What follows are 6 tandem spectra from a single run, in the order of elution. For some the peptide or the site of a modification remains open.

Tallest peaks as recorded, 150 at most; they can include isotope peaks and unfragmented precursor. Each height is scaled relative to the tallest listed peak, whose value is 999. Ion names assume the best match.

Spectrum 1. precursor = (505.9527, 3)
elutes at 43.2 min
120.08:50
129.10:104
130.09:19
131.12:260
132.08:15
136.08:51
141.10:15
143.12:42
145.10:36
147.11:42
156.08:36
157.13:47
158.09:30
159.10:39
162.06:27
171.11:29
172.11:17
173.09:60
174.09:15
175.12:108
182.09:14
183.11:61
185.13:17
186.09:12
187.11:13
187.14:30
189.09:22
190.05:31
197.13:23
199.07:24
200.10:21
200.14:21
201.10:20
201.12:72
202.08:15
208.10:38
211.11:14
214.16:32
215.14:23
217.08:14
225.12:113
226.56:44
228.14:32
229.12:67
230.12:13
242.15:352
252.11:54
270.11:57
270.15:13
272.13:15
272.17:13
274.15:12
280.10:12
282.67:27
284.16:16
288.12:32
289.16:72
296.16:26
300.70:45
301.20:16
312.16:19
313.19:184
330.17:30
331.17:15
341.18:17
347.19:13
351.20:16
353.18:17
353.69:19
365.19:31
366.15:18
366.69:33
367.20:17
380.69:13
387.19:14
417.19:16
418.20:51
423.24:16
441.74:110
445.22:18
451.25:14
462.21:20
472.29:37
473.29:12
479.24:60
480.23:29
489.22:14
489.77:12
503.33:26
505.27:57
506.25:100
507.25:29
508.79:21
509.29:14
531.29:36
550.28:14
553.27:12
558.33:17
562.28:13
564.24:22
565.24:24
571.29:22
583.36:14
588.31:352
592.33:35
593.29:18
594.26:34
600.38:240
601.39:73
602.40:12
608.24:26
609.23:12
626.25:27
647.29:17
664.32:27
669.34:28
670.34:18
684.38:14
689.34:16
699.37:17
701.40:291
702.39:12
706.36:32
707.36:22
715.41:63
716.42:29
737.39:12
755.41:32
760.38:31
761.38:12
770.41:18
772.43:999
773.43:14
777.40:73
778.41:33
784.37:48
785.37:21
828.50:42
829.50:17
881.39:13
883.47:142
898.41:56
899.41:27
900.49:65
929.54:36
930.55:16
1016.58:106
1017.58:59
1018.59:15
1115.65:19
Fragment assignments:
- y1-H2O, 129.10
- y1-NH3, 130.09
- y1, 147.11
- a2, 201.12
- b2-H2O, 211.11
- b2, 229.12
- b2 13C, 230.12
- y5++, 300.70
- y5++ 13C, 301.20
- b3-H2O, 312.16
- b3, 330.17
- b3 13C, 331.17
- y4, 503.33
- y9++, 508.79
- y9++ 13C, 509.29
- y10++, 558.33
- y5-NH3, 583.36
- y5, 600.38
- y5 13C, 601.39
- y5 13C2, 602.40
- y6, 715.41
- y6 13C, 716.42
- y7, 828.50
- y7 13C, 829.50
- y8, 929.54
- y8 13C, 930.55
- y9, 1016.58
- y9 13C, 1017.58
- y9 13C2, 1018.59
- y10, 1115.65
Potential peptides:
1. LDTAVSTLDPTVRK	good, 90%
Mods: none

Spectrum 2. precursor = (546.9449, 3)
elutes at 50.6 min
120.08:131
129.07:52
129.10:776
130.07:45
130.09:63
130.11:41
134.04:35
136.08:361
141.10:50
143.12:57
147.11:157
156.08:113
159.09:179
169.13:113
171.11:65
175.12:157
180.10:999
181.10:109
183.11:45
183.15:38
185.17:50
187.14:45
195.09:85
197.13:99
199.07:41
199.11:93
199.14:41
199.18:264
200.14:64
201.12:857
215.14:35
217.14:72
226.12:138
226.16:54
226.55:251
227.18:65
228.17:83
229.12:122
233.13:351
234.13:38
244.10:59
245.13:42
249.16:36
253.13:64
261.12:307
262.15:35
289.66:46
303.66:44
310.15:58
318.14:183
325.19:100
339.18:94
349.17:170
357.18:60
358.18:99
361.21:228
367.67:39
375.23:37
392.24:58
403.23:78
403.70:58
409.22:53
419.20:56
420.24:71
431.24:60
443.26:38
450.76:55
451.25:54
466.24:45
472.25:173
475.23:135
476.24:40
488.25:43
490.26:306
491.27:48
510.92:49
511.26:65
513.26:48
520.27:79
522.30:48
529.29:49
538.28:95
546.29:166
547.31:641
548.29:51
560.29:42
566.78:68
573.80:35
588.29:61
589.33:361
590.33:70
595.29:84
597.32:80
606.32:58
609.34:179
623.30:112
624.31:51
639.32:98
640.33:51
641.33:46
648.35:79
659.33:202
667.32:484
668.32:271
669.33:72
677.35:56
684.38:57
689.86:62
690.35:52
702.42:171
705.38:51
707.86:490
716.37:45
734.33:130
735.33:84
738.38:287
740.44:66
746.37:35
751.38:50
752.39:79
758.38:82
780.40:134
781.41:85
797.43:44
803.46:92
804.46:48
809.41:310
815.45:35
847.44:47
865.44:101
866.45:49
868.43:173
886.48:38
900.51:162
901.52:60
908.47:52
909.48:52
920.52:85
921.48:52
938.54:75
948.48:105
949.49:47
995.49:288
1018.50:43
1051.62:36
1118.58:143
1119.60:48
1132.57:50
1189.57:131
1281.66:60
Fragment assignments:
- y1, 134.04
- imm Y, 136.08
- b2-CH4SO, 197.13
- a2, 233.13
- a2 13C, 234.13
- b2, 261.12
- b3, 358.18
- y3, 361.21
- y6, 684.38
- y12++, 689.86
- y7, 847.44
- y8, 948.48
- y8 13C, 949.49
- y10, 1118.58
- y11, 1281.66
Potential peptides:
1. IM(ox)PYGITYSHVKVD	tentative, 45%

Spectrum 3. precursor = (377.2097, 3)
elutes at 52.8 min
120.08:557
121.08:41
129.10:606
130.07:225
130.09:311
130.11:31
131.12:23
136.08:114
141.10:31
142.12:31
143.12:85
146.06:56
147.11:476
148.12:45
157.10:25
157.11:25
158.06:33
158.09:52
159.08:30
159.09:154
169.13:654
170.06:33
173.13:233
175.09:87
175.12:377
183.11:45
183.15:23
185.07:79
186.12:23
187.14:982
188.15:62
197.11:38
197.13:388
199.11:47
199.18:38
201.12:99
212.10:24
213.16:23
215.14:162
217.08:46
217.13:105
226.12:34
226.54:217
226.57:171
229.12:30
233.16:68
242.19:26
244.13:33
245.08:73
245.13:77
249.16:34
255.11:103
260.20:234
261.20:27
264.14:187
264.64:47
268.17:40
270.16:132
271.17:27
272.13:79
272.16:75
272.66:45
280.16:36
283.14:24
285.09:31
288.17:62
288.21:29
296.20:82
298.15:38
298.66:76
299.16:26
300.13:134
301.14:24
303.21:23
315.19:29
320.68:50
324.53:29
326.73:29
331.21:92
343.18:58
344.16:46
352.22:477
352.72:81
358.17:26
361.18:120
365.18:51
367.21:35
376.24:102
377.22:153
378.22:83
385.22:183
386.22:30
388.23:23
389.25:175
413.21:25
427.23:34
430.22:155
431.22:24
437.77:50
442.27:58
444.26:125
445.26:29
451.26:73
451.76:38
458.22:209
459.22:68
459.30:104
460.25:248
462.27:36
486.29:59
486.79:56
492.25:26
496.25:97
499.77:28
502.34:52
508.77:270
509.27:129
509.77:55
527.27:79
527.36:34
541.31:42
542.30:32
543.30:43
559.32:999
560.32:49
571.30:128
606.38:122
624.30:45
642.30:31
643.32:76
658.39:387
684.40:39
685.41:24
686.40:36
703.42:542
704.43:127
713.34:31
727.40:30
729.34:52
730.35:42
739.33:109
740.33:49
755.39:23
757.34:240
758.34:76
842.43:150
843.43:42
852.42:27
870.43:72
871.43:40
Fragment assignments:
- y1-H2O, 129.10
- y1-NH3, 130.09
- y1-H2O 13C, 130.11
- y1, 147.11
- y1 13C, 148.12
- imm W, 159.09
- a2, 201.12
- b2, 229.12
- y2-H2O, 242.19
- y2, 260.20
- y2 13C, 261.20
- y4++, 280.16
- b3-H2O, 367.21
- b3, 385.22
- b3 13C, 386.22
- y3-H2O, 444.26
- y3-H2O 13C, 445.26
- y6++, 451.26
- y6++ 13C, 451.76
- int DRW, 458.22
- int DRW 13C, 459.22
- y3, 462.27
- b7++, 492.25
- y7-H2O++, 499.77
- y7++, 508.77
- y7++ 13C, 509.27
- y7++ 13C2, 509.77
- y4-H2O, 541.31
- y4-NH3, 542.30
- a4, 543.30
- y4, 559.32
- y4 13C, 560.32
- b4, 571.30
- a6, 842.43
- a6 13C, 843.43
- b6-H2O, 852.42
- b6, 870.43
- b6 13C, 871.43
Potential peptides:
1. LDRWPW(ox)LK	fair, 75%

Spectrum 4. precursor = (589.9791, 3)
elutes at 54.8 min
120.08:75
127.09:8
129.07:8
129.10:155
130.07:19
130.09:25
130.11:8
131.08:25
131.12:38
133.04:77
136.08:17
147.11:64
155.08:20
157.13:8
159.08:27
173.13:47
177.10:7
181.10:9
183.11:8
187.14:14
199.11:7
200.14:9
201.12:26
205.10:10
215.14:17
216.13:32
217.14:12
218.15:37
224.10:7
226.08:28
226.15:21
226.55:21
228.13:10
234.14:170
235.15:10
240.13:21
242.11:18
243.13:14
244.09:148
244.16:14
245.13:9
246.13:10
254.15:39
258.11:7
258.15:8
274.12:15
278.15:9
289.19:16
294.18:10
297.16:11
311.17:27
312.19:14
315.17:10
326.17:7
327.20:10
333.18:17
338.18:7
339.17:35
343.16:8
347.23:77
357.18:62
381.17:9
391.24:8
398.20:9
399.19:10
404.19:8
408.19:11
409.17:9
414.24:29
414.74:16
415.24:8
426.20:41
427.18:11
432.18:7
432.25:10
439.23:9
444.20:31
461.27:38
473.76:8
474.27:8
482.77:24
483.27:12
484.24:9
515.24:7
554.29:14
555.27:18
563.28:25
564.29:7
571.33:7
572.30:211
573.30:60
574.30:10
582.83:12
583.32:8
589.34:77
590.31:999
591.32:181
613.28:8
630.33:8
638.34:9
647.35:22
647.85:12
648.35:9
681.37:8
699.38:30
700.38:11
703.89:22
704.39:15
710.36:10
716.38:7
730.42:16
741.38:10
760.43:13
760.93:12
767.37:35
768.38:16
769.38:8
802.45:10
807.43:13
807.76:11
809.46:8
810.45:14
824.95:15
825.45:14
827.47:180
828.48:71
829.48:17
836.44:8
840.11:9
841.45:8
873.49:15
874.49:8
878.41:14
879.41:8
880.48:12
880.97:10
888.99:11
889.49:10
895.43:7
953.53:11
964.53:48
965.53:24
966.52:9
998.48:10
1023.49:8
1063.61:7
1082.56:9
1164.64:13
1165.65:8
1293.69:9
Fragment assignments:
- imm F, 120.08
- y1-H2O, 129.10
- y1-NH3, 130.09
- y1-H2O 13C, 130.11
- y1, 147.11
- y2-H2O, 200.14
- y2-NH3, 201.12
- y2, 218.15
- b2, 226.15
- y3-H2O, 315.17
- y3, 333.18
- y5, 563.28
- y5 13C, 564.29
- y6, 710.36
- y7, 767.37
- y7 13C, 768.38
- y7 13C2, 769.38
- b7, 802.45
- b8, 873.49
- b8 13C, 874.49
- y8-NH3, 878.41
- y8-NH3 13C, 879.41
- y8, 895.43
- y10, 1023.49
Potential peptides:
1. KPKPFFGAQGFMVN(deam)AK	good, 90%
Mods: deamidation on N14

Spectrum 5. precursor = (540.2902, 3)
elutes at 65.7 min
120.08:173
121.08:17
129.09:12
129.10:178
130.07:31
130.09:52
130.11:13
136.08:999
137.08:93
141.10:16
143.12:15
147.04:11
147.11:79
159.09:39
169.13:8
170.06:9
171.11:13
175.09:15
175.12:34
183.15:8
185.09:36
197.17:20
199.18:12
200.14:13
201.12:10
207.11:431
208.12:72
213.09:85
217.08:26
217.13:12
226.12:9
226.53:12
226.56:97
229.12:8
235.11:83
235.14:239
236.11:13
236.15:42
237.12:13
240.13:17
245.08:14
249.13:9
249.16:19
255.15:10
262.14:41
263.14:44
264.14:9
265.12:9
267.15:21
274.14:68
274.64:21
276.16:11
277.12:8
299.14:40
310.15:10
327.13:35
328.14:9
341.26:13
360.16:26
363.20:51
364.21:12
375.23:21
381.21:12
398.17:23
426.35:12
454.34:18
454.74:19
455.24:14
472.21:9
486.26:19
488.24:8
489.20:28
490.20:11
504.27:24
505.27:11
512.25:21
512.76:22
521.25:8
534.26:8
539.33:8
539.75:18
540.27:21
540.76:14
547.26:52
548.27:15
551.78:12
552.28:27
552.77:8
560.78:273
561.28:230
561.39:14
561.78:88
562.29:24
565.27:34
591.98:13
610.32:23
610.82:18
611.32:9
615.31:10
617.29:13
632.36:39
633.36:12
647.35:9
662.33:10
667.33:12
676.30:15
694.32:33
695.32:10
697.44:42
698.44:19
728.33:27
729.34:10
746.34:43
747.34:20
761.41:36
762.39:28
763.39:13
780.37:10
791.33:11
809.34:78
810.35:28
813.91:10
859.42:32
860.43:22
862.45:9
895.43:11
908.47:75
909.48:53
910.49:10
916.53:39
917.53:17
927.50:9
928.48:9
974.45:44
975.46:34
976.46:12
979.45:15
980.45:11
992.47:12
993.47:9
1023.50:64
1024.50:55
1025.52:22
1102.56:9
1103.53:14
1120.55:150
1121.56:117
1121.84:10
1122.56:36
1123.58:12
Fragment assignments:
- imm W, 159.09
- y1, 175.12
- y4-H2O++, 274.14
- y4-H2O++ 13C, 274.64
- y2, 276.16
- b3, 341.26
- y3, 363.20
- y3 13C, 364.21
- a4, 426.35
- b4, 454.34
- y4-H2O, 547.26
- y4-H2O 13C, 548.27
- y4, 565.27
- y5-H2O, 676.30
- y5, 694.32
- y5 13C, 695.32
- b6, 697.44
- b6 13C, 698.44
- y6-H2O, 791.33
- y6, 809.34
- y6 13C, 810.35
- y8, 979.45
- y8 13C, 980.45
Potential peptides:
1. KVIIWGIDEW(ox)STR	tentative, 40%

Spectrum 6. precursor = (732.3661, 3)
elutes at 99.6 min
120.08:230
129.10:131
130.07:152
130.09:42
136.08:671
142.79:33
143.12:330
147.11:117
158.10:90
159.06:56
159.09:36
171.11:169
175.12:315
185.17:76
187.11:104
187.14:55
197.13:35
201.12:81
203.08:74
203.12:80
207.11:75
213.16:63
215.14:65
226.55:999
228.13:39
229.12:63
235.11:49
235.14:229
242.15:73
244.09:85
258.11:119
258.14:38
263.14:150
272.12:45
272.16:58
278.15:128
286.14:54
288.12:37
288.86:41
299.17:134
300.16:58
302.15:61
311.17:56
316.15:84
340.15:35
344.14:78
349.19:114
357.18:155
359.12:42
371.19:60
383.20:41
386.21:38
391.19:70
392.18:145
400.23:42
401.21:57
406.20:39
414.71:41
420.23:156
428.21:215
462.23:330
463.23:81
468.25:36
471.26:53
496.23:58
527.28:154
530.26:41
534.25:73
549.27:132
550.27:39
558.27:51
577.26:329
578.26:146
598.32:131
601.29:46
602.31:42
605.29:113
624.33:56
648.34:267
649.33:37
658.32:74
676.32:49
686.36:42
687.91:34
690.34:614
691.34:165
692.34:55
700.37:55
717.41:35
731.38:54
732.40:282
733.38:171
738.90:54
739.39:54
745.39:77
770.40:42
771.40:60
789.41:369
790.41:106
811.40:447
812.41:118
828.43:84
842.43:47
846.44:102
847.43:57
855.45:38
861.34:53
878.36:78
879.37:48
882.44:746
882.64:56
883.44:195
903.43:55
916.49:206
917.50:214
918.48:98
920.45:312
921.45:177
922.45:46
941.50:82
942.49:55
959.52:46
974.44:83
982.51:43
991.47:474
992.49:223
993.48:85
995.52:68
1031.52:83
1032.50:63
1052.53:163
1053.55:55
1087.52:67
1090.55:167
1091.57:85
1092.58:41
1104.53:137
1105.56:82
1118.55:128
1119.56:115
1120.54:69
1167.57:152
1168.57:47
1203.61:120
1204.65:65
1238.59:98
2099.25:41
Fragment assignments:
- imm Y, 136.08
- imm W, 159.09
- y1, 175.12
- a2, 235.14
- b2, 263.14
- int DAT, 288.12
- int IDA, 300.16
- int NEL, 357.18
- y7-H2O++, 386.21
- y3, 391.19
- b3, 392.18
- y4, 462.23
- y5, 577.26
- y5 13C, 578.26
- y6, 690.34
- y6 13C, 691.34
- y6 13C2, 692.34
- y7-H2O, 771.40
- y7, 789.41
- y7 13C, 790.41
- b7-NH3, 861.34
- b7, 878.36
- b7 13C, 879.37
- y8-NH3, 903.43
- y8, 920.45
- y8 13C, 921.45
- y8 13C2, 922.45
- b9-NH3, 1087.52
- y10, 1090.55
- b9, 1104.53
- b10, 1203.61
Potential peptides:
1. VYEWGNELLVAMVIDATDR isolated at M+1	firm, 99%
Mods: none

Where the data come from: Source species: Fervidobacterium pennivorans DSM 9078. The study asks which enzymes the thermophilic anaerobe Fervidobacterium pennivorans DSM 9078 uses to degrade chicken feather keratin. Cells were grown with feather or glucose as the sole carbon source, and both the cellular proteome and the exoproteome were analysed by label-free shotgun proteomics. Recorded for this sample: strain: DSM 9078; genome: CP003260. Proteins were cut into peptides with trypsin. Instrument = Orbitrap Exploris 480.